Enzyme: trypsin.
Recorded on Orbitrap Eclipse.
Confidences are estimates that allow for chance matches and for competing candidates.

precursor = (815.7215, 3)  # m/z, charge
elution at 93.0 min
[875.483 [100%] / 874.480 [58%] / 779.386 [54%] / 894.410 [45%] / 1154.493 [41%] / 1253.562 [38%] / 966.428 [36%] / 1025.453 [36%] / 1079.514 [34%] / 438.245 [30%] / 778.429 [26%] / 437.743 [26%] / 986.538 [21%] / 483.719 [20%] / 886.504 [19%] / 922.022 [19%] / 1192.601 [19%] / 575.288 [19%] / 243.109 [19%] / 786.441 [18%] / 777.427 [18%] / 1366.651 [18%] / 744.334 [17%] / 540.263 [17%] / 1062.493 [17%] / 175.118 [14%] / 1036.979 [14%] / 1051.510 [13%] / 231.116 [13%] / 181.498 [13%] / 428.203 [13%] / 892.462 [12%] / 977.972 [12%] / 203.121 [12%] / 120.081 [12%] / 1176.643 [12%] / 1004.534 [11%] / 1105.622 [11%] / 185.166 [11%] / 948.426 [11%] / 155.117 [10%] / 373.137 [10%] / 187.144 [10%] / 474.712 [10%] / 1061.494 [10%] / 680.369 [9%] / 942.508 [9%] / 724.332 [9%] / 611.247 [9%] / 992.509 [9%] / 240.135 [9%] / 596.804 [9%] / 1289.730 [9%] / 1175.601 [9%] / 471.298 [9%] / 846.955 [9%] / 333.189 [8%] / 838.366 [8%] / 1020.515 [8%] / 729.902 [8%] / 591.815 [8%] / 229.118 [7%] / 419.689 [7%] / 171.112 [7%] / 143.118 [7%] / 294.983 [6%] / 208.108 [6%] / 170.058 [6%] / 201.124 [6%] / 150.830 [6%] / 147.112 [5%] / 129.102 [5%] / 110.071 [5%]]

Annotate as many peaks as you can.
y1 +R 175.118; y3 +AS 333.189; y5 +NQ 575.288; y7 +GF 779.386; y8 +D 894.410; y9 +M 1025.453; y10 +E 1154.493; y11 +V 1253.562; y12 +L 1366.651; b5 611.247; b6 +L 724.332; b7 +N 838.366; b7++ 419.689; b8 +Q 966.428; b8++ 483.719; b9 +L 1079.514; b9++ 540.263; b10 +L 1192.601; b10++ 596.804; b8-H2O 948.426; b8-H2O++ 474.712; b9-H2O 1061.494; b9-NH3 1062.493; int(VE-CO) 201.124; int(VE) 229.118; int(NQ) 243.109; immonium H 110.071; immonium F 120.081

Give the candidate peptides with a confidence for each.
1) EHDQTLNQLLVEMDGFNQASR (99%)

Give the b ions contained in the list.
b5, b6, b7, b8, b9 and b10.

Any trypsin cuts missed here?
No missed cleavages.

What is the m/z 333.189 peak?
The ion y3 accounts for m/z 333.189: the last 3 residues (ASR), charge 1+.